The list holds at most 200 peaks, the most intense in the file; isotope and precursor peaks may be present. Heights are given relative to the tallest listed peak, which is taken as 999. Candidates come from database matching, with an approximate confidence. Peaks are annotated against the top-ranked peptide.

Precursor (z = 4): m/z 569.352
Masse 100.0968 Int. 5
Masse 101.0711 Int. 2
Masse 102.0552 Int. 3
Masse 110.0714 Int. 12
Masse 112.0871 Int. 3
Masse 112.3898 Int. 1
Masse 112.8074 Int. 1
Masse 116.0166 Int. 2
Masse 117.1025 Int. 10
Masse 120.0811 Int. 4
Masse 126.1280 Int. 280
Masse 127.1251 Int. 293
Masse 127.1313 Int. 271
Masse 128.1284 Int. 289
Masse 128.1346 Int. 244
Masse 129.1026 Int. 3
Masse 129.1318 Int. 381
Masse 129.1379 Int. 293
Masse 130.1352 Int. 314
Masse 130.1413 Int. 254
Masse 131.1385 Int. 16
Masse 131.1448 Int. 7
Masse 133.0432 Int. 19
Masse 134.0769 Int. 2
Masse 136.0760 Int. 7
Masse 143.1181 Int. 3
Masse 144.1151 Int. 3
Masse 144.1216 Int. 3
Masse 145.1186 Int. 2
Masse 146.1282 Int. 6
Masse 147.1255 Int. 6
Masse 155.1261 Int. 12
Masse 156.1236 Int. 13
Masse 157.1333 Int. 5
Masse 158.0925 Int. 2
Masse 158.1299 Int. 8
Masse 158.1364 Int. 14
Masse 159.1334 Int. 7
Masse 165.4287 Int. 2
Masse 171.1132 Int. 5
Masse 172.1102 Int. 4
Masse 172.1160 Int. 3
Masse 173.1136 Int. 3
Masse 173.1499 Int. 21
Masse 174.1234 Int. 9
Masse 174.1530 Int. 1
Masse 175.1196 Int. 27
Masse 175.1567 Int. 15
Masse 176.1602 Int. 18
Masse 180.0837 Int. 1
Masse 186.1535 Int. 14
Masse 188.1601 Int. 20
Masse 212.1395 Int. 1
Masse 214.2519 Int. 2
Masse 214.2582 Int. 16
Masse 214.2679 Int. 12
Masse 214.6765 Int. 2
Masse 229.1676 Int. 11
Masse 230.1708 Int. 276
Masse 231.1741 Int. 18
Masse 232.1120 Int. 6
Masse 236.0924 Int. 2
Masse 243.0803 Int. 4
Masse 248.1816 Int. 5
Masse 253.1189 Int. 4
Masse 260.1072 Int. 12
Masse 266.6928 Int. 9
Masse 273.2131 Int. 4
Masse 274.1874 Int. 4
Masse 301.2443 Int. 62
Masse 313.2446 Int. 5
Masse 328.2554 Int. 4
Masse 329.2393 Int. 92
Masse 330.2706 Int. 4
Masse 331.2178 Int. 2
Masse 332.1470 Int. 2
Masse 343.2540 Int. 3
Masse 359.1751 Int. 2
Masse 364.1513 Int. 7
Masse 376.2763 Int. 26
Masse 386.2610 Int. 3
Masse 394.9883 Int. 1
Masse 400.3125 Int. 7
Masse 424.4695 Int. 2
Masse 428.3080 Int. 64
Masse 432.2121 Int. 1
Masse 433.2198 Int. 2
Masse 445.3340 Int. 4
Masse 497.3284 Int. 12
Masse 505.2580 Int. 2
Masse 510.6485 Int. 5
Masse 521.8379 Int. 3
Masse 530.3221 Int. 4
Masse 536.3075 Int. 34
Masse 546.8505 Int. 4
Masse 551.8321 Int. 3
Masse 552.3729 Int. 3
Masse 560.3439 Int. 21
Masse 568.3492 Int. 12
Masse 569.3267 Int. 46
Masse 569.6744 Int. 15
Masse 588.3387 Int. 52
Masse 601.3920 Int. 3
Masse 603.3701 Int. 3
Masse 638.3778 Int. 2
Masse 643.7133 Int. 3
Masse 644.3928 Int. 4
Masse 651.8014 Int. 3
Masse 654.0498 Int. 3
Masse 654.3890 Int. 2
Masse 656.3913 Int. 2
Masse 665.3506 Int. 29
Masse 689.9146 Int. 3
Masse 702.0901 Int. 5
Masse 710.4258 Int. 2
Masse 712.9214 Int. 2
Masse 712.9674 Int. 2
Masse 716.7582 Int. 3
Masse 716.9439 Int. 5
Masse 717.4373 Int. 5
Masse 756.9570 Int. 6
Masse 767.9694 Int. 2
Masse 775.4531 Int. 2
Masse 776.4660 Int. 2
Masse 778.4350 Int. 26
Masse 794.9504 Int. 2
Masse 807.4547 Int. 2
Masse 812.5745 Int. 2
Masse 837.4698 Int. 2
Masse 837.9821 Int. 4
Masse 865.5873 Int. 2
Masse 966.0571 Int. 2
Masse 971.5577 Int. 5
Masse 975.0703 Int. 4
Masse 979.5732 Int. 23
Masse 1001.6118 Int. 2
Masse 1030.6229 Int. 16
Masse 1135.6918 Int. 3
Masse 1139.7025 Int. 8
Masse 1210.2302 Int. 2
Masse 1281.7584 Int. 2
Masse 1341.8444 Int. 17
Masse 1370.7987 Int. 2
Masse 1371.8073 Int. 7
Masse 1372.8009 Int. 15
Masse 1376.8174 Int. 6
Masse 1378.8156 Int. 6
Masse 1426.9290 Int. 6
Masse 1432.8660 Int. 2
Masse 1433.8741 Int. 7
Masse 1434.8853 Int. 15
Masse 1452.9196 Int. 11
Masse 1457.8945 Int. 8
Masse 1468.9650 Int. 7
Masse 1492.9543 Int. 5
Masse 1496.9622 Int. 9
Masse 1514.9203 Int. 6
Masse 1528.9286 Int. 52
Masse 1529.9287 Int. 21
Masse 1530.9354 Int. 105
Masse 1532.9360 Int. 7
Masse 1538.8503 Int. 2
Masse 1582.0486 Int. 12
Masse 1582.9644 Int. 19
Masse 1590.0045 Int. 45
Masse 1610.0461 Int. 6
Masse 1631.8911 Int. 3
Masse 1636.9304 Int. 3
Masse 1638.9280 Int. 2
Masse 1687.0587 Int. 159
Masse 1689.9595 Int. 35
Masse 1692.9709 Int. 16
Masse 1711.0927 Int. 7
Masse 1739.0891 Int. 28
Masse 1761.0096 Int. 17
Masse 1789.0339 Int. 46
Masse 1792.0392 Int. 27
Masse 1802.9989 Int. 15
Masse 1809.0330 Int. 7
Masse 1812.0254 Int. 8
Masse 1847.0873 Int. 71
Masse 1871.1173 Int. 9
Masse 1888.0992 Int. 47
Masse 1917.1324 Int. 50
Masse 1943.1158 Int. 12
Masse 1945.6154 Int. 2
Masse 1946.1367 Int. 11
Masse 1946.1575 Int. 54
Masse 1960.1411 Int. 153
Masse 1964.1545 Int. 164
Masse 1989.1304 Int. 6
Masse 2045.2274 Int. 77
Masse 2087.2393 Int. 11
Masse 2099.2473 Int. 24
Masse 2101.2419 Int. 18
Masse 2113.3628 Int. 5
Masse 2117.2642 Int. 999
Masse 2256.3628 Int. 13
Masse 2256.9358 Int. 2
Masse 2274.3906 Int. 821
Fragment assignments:
| m/z | ion |
|---|---|
| 102.06 | imm E |
| 126.13 | tag reporter |
| 127.13 | tag reporter |
| 127.13 | tag reporter |
| 128.13 | tag reporter |
| 128.13 | tag reporter |
| 129.13 | tag reporter |
| 129.14 | tag reporter |
| 130.14 | tag reporter |
| 130.14 | tag reporter |
| 131.14 | tag reporter |
| 131.14 | tag reporter |
| 133.04 | imm C(cam) |
| 230.17 | cleaved tag |
| 231.17 | cleaved tag 13C |
| 301.24 | a1 |
| 329.24 | b1 |
| 376.28 | y1 |
| 400.31 | a2 |
| 428.31 | b2 |
| 536.31 | y2 |
| 560.34 | a3 |
| 588.34 | b3 |
| 665.35 | y3 |
| 778.44 | y4 |
| 1135.69 | y5 |
| 1139.70 | b6 |
| 1468.97 | a7 |
| 1492.95 | y6 |
| 1496.96 | b7 |
| 1582.05 | a8 |
| 1590.00 | y7 |
| 1610.05 | b8 |
| 1687.06 | y8 |
| 1711.09 | a9 |
| 1739.09 | b9 |
| 1847.09 | y9 |
| 1946.16 | y10 |
| 2274.39 | p |
Proposed peptides:
1. (+229.16)-VVC(+57.02)PPK(+229.16)K(+229.16)LEC(+57.02)K(+229.16) [0.99]
Intensity explained: 63%
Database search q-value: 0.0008
Protein: Cation-independent mannose-6-phosphate receptor (IGF2R, P11717)
Position in protein: 1985-1995
Precursor neutral mass: 2273.379 Da

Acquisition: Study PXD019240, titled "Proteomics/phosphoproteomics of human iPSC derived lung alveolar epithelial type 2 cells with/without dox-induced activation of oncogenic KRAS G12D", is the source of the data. This one is from Homo sapiens. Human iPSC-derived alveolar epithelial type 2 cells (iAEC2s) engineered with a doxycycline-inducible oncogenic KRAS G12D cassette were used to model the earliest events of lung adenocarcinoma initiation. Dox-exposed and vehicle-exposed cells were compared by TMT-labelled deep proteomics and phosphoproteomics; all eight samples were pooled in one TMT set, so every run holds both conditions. The sample: strain: iPSC line with NKX2-1 GFP and SFTPC tdTomato reporters; material: iPSC-derived alveolar epithelial type 2 cells; genotype: doxycycline-inducible KRAS G12D in AAVS1; extract: whole proteome; tmt mix: doxycycline vs vehicle. Peptides were produced with trypsin as the protease. Measurements were performed with Q Exactive HF-X as the instrument. Fragment peaks have been charge-reduced to 1+ wherever their charge could be determined.